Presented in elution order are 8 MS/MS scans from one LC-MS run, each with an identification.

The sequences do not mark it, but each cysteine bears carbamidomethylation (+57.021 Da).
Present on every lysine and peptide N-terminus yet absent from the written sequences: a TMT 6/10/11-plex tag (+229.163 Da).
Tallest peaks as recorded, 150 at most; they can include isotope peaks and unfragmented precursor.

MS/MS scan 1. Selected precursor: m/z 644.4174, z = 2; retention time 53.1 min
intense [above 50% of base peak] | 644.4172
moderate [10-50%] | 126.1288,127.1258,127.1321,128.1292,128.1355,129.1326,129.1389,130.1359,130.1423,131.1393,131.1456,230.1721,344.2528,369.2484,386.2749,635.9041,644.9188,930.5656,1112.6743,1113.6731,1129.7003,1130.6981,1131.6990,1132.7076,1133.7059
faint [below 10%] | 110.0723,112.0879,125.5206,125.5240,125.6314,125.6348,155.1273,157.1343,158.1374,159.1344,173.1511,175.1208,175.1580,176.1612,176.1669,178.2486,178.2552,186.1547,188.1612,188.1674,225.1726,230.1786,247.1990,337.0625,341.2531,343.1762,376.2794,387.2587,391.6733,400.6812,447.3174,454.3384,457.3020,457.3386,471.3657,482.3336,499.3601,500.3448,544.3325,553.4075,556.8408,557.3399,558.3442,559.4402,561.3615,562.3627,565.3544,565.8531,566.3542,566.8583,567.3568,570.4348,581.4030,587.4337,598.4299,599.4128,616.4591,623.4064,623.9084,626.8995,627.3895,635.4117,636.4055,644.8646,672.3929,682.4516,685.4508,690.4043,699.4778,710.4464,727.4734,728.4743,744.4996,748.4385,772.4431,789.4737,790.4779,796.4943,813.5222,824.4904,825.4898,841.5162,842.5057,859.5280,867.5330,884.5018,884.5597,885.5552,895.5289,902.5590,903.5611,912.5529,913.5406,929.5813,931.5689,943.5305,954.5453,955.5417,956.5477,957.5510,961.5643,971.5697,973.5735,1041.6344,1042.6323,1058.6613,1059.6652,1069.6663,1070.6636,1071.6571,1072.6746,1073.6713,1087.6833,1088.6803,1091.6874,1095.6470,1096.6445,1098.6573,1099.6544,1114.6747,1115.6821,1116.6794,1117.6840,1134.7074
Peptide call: RIVENAK [99%]
Precursor error: +9.8 ppm
Observed mass: 1286.820 Da
Labelled peaks:
- 644.4172: precursor^2
- 635.9041: precursor-NH3^2
- 128.1355: reporter ion
- 129.1389: reporter ion
- 230.1721: tag ion
- 129.1326: reporter ion
- 131.1456: reporter ion
- 130.1423: reporter ion
- 130.1359: reporter ion
- 131.1393: reporter ion
- 126.1288: reporter ion
- 127.1321: reporter ion
- 644.9188: precursor^2 iso1
- 128.1292: reporter ion
- 127.1258: reporter ion
- 386.2749: b_1
- 902.5590: y_6
- 376.2794: y_1
- 636.4055: precursor-NH3^2 iso1
- 482.3336: b_2-NH3
- 789.4737: y_5
- 727.4734: b_4
- 710.4464: b_4-NH3
- 561.3615: y_3
- 581.4030: b_3-NH3
- 690.4043: y_4
- 824.4904: b_5-NH3
- 884.5597: a_6
- 447.3174: y_2
- 841.5162: b_5
- 895.5289: b_6-NH3
- 912.5529: b_6
- 699.4778: a_4
- 635.4117: precursor-H2O^2
- 570.4348: a_3
- 471.3657: a_2
- 598.4299: b_3
- 813.5222: a_5
- 903.5611: y_6 iso1
- 790.4779: y_5 iso1
- 499.3601: b_2
- 825.4898: b_5-NH3 iso1
- 672.3929: y_4-H2O
- 562.3627: y_3 iso1
- 544.3325: y_3-NH3
- 885.5552: a_6 iso1
- 728.4743: b_4 iso1
- 772.4431: y_5-NH3
- 112.0879: immonium R-NH3

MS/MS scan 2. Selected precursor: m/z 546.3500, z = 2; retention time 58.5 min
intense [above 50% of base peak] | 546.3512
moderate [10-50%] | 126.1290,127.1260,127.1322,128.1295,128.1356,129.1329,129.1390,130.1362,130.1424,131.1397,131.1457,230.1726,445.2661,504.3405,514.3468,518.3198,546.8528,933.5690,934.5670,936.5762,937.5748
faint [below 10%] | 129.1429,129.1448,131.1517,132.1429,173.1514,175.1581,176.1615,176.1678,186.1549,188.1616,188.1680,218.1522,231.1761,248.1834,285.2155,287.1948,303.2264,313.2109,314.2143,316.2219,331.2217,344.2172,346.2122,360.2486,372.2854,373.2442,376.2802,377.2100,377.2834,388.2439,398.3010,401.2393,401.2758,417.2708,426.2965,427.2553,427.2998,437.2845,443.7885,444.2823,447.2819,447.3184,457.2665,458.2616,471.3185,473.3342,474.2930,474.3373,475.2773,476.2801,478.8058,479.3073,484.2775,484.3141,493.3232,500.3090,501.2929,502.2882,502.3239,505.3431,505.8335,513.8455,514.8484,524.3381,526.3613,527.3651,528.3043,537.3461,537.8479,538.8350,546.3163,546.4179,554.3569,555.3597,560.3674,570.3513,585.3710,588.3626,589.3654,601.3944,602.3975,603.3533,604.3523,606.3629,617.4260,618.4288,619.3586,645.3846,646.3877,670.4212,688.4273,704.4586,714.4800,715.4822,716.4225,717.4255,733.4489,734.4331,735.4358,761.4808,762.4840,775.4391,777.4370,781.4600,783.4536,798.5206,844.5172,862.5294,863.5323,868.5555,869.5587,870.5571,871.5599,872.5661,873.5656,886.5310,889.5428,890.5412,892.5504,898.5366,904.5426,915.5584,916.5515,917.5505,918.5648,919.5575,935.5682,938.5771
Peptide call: TGSLGAK [99%]
Precursor error: +9.4 ppm
Observed mass: 1090.685 Da
Labelled peaks:
- 546.3512: precursor^2
- 230.1726: tag ion
- 131.1397: reporter ion
- 129.1390: reporter ion
- 131.1457: reporter ion
- 127.1260: reporter ion
- 129.1329: reporter ion
- 546.8528: precursor^2 iso1
- 130.1362: reporter ion
- 128.1295: reporter ion
- 126.1290: reporter ion
- 128.1356: reporter ion
- 127.1322: reporter ion
- 130.1424: reporter ion
- 504.3405: y_3
- 344.2172: y_5-NH3^2
- 761.4808: y_6
- 475.2773: b_3
- 376.2802: y_1
- 645.3846: b_5
- 588.3626: b_4
- 331.2217: b_1
- 617.4260: y_4
- 560.3674: a_4
- 716.4225: b_6
- 537.3461: precursor-H2O^2
- 303.2264: a_1
- 447.3184: y_2
- 447.2819: a_3
- 388.2439: b_2
- 704.4586: y_5
- 688.4273: a_6
- 231.1761: tag ion iso1
- 762.4840: y_6 iso1
- 457.2665: b_3-H2O
- 505.3431: y_3 iso1
- 377.2834: y_1 iso1
- 537.8479: precursor-H2O^2 iso1
- 570.3513: b_4-H2O
- 646.3877: b_5 iso1
- 476.2801: b_3 iso1
- 132.1429: reporter ion iso1
- 360.2486: a_2
- 129.1448: reporter ion
- 131.1517: reporter ion
- 717.4255: b_6 iso1
- 589.3654: b_4 iso1
- 618.4288: y_4 iso1
- 129.1429: reporter ion

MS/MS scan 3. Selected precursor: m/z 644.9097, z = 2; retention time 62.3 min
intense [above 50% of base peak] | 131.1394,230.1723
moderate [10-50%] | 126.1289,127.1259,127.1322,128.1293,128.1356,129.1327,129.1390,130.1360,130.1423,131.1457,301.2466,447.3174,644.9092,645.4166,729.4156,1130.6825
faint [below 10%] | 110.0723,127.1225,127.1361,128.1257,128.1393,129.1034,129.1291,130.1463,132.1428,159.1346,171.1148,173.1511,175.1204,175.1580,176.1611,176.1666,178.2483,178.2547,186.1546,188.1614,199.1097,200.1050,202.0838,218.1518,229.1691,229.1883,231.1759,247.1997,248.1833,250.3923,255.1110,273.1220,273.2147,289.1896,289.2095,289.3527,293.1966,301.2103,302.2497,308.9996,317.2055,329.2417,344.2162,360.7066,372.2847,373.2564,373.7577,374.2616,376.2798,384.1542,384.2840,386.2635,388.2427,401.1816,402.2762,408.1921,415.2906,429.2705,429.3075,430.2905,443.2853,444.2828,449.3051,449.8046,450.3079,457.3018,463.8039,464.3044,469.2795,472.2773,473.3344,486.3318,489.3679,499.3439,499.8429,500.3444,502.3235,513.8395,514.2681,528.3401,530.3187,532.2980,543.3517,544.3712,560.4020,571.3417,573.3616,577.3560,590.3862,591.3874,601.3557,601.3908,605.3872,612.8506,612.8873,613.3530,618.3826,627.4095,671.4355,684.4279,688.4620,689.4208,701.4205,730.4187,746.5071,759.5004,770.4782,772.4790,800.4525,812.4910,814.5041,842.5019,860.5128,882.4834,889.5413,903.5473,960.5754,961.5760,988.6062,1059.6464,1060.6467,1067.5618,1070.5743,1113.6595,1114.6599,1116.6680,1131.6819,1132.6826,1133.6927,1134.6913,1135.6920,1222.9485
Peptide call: AAGVVTNAK [90%]
Precursor error: +10.2 ppm
Observed mass: 1287.805 Da
Labelled peaks:
- 131.1394: reporter ion
- 230.1723: tag ion
- 130.1423: reporter ion
- 127.1322: reporter ion
- 128.1293: reporter ion
- 129.1390: reporter ion
- 130.1360: reporter ion
- 126.1289: reporter ion
- 127.1259: reporter ion
- 129.1327: reporter ion
- 128.1356: reporter ion
- 131.1457: reporter ion
- 644.9092: precursor^2
- 447.3174: y_2
- 645.4166: precursor^2 iso1
- 376.2798: y_1
- 301.2103: b_1
- 842.5019: b_7
- 231.1759: tag ion iso1
- 429.2705: b_3
- 273.2147: a_1
- 627.4095: b_5
- 528.3401: b_4
- 988.6062: y_8
- 500.3444: a_4
- 814.5041: a_7
- 130.1463: reporter ion
- 430.2905: y_2-NH3
- 132.1428: reporter ion iso1
- 127.1361: reporter ion
- 127.1225: reporter ion
- 429.3075: y_2-H2O
- 128.1393: reporter ion
- 129.1291: reporter ion
- 543.3517: y_3-H2O
- 128.1257: reporter ion

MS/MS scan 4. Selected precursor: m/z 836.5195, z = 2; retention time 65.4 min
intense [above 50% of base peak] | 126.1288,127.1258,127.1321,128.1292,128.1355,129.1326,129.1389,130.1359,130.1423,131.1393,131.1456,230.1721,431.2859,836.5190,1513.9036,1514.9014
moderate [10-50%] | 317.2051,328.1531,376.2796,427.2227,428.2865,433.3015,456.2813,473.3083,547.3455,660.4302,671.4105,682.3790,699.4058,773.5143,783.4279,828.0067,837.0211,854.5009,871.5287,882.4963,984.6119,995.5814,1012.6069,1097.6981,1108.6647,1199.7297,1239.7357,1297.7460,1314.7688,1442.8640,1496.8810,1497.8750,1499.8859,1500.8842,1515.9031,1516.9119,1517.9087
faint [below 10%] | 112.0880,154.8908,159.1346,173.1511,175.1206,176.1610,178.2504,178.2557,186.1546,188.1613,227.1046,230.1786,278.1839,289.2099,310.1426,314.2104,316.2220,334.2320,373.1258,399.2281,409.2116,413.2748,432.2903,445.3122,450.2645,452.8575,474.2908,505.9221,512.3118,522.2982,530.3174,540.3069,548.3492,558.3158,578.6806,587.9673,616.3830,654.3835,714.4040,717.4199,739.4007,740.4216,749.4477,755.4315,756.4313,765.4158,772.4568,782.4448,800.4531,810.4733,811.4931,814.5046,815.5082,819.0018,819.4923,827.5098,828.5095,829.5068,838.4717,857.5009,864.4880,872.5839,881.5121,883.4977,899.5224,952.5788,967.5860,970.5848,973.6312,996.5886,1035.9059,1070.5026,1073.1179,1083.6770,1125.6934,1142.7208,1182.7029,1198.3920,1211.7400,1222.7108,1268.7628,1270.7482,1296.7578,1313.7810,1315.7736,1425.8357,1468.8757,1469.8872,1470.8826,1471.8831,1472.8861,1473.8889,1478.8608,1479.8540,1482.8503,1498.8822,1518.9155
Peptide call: SRPETVIINGK [99%]
Precursor error: +9.5 ppm
Observed mass: 1671.024 Da
Labelled peaks:
- 230.1721: tag ion
- 129.1389: reporter ion
- 126.1288: reporter ion
- 836.5190: precursor^2
- 131.1456: reporter ion
- 129.1326: reporter ion
- 127.1321: reporter ion
- 128.1355: reporter ion
- 130.1423: reporter ion
- 127.1258: reporter ion
- 130.1359: reporter ion
- 128.1292: reporter ion
- 131.1393: reporter ion
- 882.4963: b_6-NH3
- 995.5814: b_7-NH3
- 828.0067: precursor-NH3^2
- 547.3455: y_3
- 783.4279: b_5-NH3
- 456.2813: b_2-NH3
- 473.3083: b_2
- 1199.7297: y_9
- 433.3015: y_2
- 837.0211: precursor^2 iso1
- 699.4058: b_4
- 984.6119: a_7
- 682.3790: b_4-NH3
- 660.4302: y_4
- 1097.6981: a_8
- 428.2865: y_6-NH3^2
- 871.5287: a_6
- 1108.6647: b_8-NH3
- 376.2796: y_1
- 427.2227: int. PETV
- 671.4105: a_4
- 328.1531: int. PET
- 773.5143: y_5
- 1012.6069: b_7
- 317.2051: b_1
- 1239.7357: b_9
- 1296.7578: b_10
- 310.1426: int. PET-H2O
- 899.5224: b_6
- 827.5098: precursor-H2O^2
- 800.4531: b_5
- 1222.7108: b_9-NH3
- 973.6312: y_7
- 828.5095: precursor-NH3^2 iso1
- 289.2099: a_1
- 996.5886: b_7-NH3 iso1
- 540.3069: int. PETVI
- 872.5839: y_6
- 1125.6934: b_8
- 445.3122: a_2
- 112.0880: immonium R-NH3
- 881.5121: b_6-H2O
- 1182.7029: y_9-NH3
- 530.3174: y_3-NH3
- 450.2645: b_6^2
- 772.4568: a_5
- 1268.7628: a_10
- 314.2104: int. TVI
- 782.4448: b_5-H2O
- 1211.7400: a_9
- 883.4977: b_6-NH3 iso1
- 548.3492: y_3 iso1

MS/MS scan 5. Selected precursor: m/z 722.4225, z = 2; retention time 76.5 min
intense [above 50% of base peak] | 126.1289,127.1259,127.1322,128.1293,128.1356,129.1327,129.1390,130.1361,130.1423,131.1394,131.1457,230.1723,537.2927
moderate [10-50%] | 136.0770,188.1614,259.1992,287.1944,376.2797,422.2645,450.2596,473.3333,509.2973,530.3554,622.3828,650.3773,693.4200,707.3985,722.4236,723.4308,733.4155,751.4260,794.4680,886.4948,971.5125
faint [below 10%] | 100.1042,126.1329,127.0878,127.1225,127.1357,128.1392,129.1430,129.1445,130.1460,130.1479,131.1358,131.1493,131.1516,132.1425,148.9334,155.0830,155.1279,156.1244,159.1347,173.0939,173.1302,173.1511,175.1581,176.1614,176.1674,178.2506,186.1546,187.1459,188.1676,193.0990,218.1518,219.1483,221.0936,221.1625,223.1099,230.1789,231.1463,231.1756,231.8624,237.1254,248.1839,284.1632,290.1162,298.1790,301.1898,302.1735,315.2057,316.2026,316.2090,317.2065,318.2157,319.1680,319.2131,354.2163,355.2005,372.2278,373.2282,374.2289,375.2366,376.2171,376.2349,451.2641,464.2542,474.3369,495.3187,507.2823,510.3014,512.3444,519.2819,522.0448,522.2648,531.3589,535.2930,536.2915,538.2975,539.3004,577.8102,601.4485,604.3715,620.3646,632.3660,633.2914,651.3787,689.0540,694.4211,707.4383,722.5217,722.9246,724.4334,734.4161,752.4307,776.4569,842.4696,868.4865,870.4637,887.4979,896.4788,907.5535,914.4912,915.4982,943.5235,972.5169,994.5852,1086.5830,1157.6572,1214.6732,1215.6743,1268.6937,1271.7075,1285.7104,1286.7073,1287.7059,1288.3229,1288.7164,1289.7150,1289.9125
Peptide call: GYSLTYGPK [99%]
Precursor error: +9.0 ppm
Observed mass: 1442.830 Da
Labelled peaks:
- 131.1457: reporter ion
- 126.1289: reporter ion
- 230.1723: tag ion
- 129.1327: reporter ion
- 129.1390: reporter ion
- 128.1356: reporter ion
- 130.1423: reporter ion
- 127.1322: reporter ion
- 130.1361: reporter ion
- 131.1394: reporter ion
- 128.1293: reporter ion
- 127.1259: reporter ion
- 537.2927: b_3
- 530.3554: y_3
- 650.3773: b_4
- 473.3333: y_2
- 751.4260: b_5
- 287.1944: b_1
- 422.2645: a_2
- 450.2596: b_2
- 509.2973: a_3
- 622.3828: a_4
- 693.4200: y_4
- 376.2797: y_1
- 722.4236: precursor^2
- 733.4155: b_5-H2O
- 971.5125: b_7
- 794.4680: y_5
- 886.4948: a_6
- 136.0770: immonium Y
- 723.4308: a_5
- 259.1992: a_1
- 519.2819: b_3-H2O
- 914.4912: b_6
- 994.5852: y_7
- 896.4788: b_6-H2O
- 907.5535: y_6
- 722.9246: precursor^2 iso1
- 752.4307: b_5 iso1
- 632.3660: b_4-H2O
- 127.0878: int. GP-CO
- 531.3589: y_3 iso1
- 972.5169: b_7 iso1
- 231.1756: tag ion iso1
- 538.2975: b_3 iso1
- 651.3787: b_4 iso1
- 474.3369: y_2 iso1
- 512.3444: y_3-H2O
- 694.4211: y_4 iso1
- 510.3014: a_3 iso1
- 451.2641: b_2 iso1
- 724.4334: a_5 iso1
- 131.1358: reporter ion
- 915.4982: b_6 iso1
- 302.1735: int. SLT
- 887.4979: a_6 iso1
- 734.4161: b_5-H2O iso1
- 1157.6572: y_8
- 127.1225: reporter ion
- 539.3004: b_3 iso2
- 284.1632: int. SLT-H2O
- 155.0830: int. GP
- 221.0936: int. YG
- 129.1430: reporter ion
- 193.0990: int. YG-CO
- 131.1516: reporter ion
- 129.1445: reporter ion
- 128.1392: reporter ion
- 131.1493: reporter ion
- 943.5235: a_7
- 130.1479: reporter ion
- 127.1357: reporter ion
- 776.4569: y_5-H2O
- 126.1329: reporter ion
- 130.1460: reporter ion

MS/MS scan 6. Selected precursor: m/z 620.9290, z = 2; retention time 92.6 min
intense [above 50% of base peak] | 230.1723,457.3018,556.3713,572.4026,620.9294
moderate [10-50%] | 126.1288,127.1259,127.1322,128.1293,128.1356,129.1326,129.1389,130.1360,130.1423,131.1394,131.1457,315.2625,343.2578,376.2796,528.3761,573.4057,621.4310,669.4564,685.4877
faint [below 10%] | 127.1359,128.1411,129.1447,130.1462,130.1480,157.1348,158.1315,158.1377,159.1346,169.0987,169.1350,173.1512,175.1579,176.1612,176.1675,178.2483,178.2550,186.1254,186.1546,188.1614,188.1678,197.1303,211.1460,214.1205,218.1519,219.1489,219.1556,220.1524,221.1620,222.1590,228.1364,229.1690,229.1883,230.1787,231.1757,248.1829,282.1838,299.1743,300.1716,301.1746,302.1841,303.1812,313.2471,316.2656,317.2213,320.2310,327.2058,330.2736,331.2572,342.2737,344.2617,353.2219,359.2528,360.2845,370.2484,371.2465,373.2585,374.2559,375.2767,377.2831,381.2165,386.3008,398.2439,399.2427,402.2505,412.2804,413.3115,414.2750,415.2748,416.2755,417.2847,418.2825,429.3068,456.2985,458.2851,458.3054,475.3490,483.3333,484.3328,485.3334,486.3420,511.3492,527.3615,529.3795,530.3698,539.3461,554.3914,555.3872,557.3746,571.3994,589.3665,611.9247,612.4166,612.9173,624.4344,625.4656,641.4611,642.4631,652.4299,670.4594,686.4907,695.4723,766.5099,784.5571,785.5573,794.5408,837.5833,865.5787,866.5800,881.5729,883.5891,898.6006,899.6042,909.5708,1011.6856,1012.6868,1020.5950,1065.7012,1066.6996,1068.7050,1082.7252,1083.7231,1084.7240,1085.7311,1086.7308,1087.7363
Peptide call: LNVIPVK [99%]
Precursor error: +9.2 ppm
Observed mass: 1239.843 Da
Labelled peaks:
- 572.4026: y_3
- 620.9294: precursor^2
- 230.1723: tag ion
- 556.3713: b_3
- 457.3018: b_2
- 669.4564: b_4
- 528.3761: a_3
- 376.2796: y_1
- 129.1389: reporter ion
- 130.1423: reporter ion
- 129.1326: reporter ion
- 130.1360: reporter ion
- 131.1394: reporter ion
- 128.1356: reporter ion
- 131.1457: reporter ion
- 126.1288: reporter ion
- 343.2578: b_1
- 127.1322: reporter ion
- 127.1259: reporter ion
- 685.4877: y_4
- 128.1293: reporter ion
- 315.2625: a_1
- 621.4310: precursor^2 iso1
- 573.4057: y_3 iso1
- 641.4611: a_4
- 898.6006: y_6
- 557.3746: b_3 iso1
- 670.4594: b_4 iso1
- 475.3490: y_2
- 429.3068: a_2
- 186.1254: int. NV-CO
- 214.1205: int. NV
- 784.5571: y_5
- 612.4166: precursor-NH3^2
- 865.5787: b_6
- 529.3795: a_3 iso1
- 458.3054: b_2 iso1
- 327.2058: int. NVI
- 686.4907: y_4 iso1
- 231.1757: tag ion iso1
- 766.5099: b_5
- 377.2831: y_1 iso1
- 554.3914: y_3-H2O
- 169.1350: int. PV-CO
- 899.6042: y_6 iso1
- 652.4299: b_4-NH3
- 837.5833: a_6
- 316.2656: a_1 iso1
- 881.5729: y_6-NH3
- 642.4631: a_4 iso1
- 612.9173: precursor-NH3^2 iso1
- 211.1460: int. IP
- 344.2617: b_1 iso1
- 611.9247: precursor-H2O^2
- 359.2528: y_1-NH3
- 866.5800: b_6 iso1
- 197.1303: int. PV
- 130.1462: reporter ion
- 539.3461: b_3-NH3
- 130.1480: reporter ion
- 129.1447: reporter ion
- 785.5573: y_5 iso1
- 128.1411: reporter ion
- 127.1359: reporter ion

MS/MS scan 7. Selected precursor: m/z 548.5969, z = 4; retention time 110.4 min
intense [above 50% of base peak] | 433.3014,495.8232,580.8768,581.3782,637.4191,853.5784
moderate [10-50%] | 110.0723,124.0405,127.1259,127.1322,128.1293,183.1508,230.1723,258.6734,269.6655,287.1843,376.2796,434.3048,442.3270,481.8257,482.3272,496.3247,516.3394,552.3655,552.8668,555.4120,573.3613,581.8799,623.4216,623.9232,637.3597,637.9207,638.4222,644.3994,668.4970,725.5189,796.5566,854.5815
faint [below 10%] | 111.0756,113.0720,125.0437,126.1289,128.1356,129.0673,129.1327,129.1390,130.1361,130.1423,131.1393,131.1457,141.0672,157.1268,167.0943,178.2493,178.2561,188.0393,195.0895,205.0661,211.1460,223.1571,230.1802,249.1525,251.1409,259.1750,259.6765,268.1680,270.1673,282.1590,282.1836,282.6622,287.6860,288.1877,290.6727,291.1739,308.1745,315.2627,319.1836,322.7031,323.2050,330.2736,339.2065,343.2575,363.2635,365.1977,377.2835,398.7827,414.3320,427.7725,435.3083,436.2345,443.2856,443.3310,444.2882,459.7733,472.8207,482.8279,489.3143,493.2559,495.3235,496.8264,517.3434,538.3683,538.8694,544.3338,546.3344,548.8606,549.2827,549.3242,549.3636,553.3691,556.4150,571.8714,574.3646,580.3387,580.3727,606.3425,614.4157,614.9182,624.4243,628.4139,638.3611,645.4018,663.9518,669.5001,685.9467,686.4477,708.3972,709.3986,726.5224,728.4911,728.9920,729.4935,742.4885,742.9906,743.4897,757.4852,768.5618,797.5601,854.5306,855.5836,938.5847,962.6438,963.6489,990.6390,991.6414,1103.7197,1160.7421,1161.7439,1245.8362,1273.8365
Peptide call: LVILGAGHIGLPLAGM[Oxidation]GK [99%]
Precursor error: +11.7 ppm
Observed mass: 2190.358 Da
Labelled peaks:
- 433.3014: y_2
- 580.8768: b_10^2
- 495.8232: b_8^2
- 581.3782: b_10^2 iso1
- 853.5784: b_7
- 637.4191: b_11^2
- 110.0723: immonium H
- 496.3247: b_8^2 iso1
- 637.9207: b_11^2 iso1
- 573.3613: y_4-CH4SO
- 854.5815: b_7 iso1
- 581.8799: b_10^2 iso2
- 287.1843: y_4-CH4SO^2
- 552.3655: b_9^2
- 230.1723: tag ion
- 555.4120: b_3
- 644.3994: y_5-CH4SO
- 127.1322: reporter ion
- 376.2796: y_1
- 434.3048: y_2 iso1
- 258.6734: y_3-CH4SO^2
- 442.3270: b_2
- 638.4222: b_11^2 iso2
- 516.3394: y_3-CH4SO
- 796.5566: b_6
- 128.1293: reporter ion
- 127.1259: reporter ion
- 637.3597: y_4
- 668.4970: b_4
- 725.5189: b_5
- 552.8668: b_9^2 iso1
- 183.1508: int. LP-CO
- 496.8264: b_8^2 iso2
- 742.4885: b_13^2
- 574.3646: y_4-CH4SO iso1
- 131.1393: reporter ion
- 126.1289: reporter ion
- 343.2575: b_1
- 130.1361: reporter ion
- 130.1423: reporter ion
- 167.0943: int. GH-CO
- 990.6390: b_8
- 797.5601: b_6 iso1
- 259.1750: y_3-CH4SO^2 iso1
- 708.3972: y_5
- 290.6727: y_3^2
- 287.6860: y_4-CH4SO^2 iso1
- 580.3387: y_3
- 556.4150: b_3 iso1
- 131.1457: reporter ion
- 553.3691: b_9^2 iso2
- 726.5224: b_5 iso1
- 855.5836: b_7 iso2
- 645.4018: y_5-CH4SO iso1
- 211.1460: int. LP
- 742.9906: b_13^2 iso1
- 991.6414: b_8 iso1
- 205.0661: int. GM[Oxidation]
- 129.1390: reporter ion
- 638.3611: y_4 iso1
- 282.1590: y_3-NH3^2
- 128.1356: reporter ion
- 757.4852: y_6-CH4SO
- 377.2835: y_1 iso1
- 669.5001: b_4 iso1
- 129.1327: reporter ion
- 315.2627: a_1
- 685.9467: b_12^2
- 571.8714: b_10-H2O^2
- 414.3320: a_2
- 628.4139: b_11-H2O^2
- 195.0895: int. GH
- 443.3310: b_2 iso1
- 962.6438: a_8
- 308.1745: int. GHI
- 435.3083: y_2 iso2
- 743.4897: b_13^2 iso2
- 291.1739: y_3^2 iso1
- 319.1836: y_4^2
- 686.4477: b_12^2 iso1
- 268.1680: int. GLP
- 517.3434: y_3-CH4SO iso1
- 282.1836: int. PLA
- 129.0673: int. GA
- 111.0756: immonium H iso1
- 339.2065: int. PLAG
- 427.7725: y_7-CH4SO^2
- 1273.8365: b_11
- 459.7733: y_7^2
- 365.1977: int. GHIG
- 544.3338: precursor-NH3^4
- 288.1877: y_4-CH4SO^2 iso2
- 963.6489: a_8 iso1
- 1161.7439: b_10 iso1
- 709.3986: y_5 iso1
- 1245.8362: a_11
- 259.6765: y_3-CH4SO^2 iso2
- 282.6622: y_3-NH3^2 iso1
- 1160.7421: b_10
- 1103.7197: b_9
- 768.5618: a_6

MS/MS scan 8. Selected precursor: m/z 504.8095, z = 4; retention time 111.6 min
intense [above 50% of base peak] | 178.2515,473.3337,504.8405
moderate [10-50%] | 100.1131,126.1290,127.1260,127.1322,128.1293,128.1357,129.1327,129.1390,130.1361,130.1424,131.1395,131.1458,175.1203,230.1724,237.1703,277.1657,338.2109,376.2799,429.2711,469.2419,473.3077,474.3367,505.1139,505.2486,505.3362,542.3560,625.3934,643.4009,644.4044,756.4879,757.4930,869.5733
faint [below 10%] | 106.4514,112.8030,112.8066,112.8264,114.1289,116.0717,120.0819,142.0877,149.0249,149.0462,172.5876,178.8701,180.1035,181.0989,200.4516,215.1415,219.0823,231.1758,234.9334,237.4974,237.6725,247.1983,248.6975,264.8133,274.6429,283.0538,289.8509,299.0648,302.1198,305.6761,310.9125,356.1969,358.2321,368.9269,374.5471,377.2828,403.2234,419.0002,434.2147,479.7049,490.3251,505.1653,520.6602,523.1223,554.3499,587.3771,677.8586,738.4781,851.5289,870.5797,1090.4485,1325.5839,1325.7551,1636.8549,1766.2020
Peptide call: QALTLLM[Oxidation]ATLQNPK [99%]
Precursor error: +11.6 ppm
Observed mass: 2015.209 Da
Labelled peaks:
- 473.3337: y_2
- 643.4009: b_4
- 230.1724: tag ion
- 376.2799: y_1
- 625.3934: b_4-H2O
- 756.4879: b_5
- 129.1390: reporter ion
- 127.1322: reporter ion
- 542.3560: b_3
- 129.1327: reporter ion
- 131.1458: reporter ion
- 126.1290: reporter ion
- 237.1703: y_2^2
- 429.2711: b_2
- 131.1395: reporter ion
- 128.1293: reporter ion
- 127.1260: reporter ion
- 130.1361: reporter ion
- 130.1424: reporter ion
- 128.1357: reporter ion
- 474.3367: y_2 iso1
- 869.5733: b_6
- 644.4044: b_4 iso1
- 757.4930: b_5 iso1
- 587.3771: y_3
- 358.2321: b_1
- 738.4781: b_5-H2O
- 377.2828: y_1 iso1
- 219.0823: int. M[Oxidation]A
- 231.1758: tag ion iso1
- 870.5797: b_6 iso1
- 237.6725: y_2^2 iso1
- 356.1969: int. LQN
- 215.1415: int. LT

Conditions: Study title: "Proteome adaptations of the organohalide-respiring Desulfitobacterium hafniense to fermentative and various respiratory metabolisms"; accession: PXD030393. Source organism: Desulfitobacterium hafniense DCB-2. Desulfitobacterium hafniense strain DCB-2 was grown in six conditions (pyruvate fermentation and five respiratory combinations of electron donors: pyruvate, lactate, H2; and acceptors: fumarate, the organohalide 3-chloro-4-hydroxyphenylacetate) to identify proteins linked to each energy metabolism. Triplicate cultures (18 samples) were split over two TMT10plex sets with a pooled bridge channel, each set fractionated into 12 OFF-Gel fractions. The sample: strain: DCB-2; material: cells; extract: OFF-Gel peptide fraction; fraction: 12. Digestion: trypsin. MS/MS on Orbitrap Fusion Lumos, fragmentation by HCD.